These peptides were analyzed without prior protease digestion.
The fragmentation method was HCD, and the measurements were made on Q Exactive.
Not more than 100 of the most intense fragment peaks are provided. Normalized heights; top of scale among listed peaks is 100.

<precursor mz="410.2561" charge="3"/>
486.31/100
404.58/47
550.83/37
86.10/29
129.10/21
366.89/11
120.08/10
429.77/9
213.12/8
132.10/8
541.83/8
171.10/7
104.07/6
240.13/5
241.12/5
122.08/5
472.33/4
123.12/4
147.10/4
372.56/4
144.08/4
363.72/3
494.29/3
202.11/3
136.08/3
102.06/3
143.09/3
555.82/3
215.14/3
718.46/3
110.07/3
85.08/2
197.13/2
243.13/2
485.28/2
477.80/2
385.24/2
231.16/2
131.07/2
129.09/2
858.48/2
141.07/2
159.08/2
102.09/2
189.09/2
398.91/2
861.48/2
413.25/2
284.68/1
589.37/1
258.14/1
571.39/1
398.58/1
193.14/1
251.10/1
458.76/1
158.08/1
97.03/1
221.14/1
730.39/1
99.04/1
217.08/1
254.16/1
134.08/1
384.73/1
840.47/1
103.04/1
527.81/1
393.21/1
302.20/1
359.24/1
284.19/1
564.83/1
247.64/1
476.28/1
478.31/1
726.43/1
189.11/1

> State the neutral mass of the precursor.
1227.746 Da; that is (m/z − 1.00728) times 3.

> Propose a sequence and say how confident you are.
KEPRFVLRAL
Confidence: 99%
Alternative assignments: none found

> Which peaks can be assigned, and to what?
86.10 L/I immonium | 102.06 E immonium | 120.08 F immonium | 132.10 y1+ | 240.13 b2-H2O+ | 241.12 b2-NH3+ | 247.64 b4-NH3++ | 254.16 internal PR | 258.14 b2+ | 359.24 y3+ | 404.58 p-NH3+++ | 472.33 y4+ | 477.80 y8-NH3++ | 486.31 y8++ | 541.83 y9-H2O++ | 550.83 y9++ | 571.39 y5+ | 718.46 y6+

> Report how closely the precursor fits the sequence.
The calculated m/z equals 410.2557; accordingly, the error equals +1.1 ppm.

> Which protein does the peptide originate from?
26S proteasome non-ATPase regulatory subunit 3 (PSMD3, O43242), residues 89 to 98.

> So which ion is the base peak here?
The peak at m/z 486.31 comes from y8++, that is, the last 8 residues (PRFVLRAL), charge 2+.